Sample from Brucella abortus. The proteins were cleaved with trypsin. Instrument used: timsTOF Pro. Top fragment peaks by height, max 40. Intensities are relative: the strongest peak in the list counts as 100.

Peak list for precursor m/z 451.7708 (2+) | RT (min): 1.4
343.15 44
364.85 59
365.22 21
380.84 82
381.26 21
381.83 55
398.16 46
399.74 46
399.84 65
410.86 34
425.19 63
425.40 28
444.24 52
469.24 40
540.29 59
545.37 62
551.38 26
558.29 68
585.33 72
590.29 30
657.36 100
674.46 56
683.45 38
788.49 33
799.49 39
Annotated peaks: [(657.36, "b6"), (558.29, "b5"), (545.37, "y5"), (788.49, "y7")]
Assignment: NDKTVVVK 0.99
Modified residues: none
Calculated monoisotopic mass: 901.5233 Da
Precursor error: +4.2 ppm
Protein's organism: Brucella abortus
Neutral mass: 901.527 Da
Residues the ladder does not order: D2-K3, T4-V5, V7-K8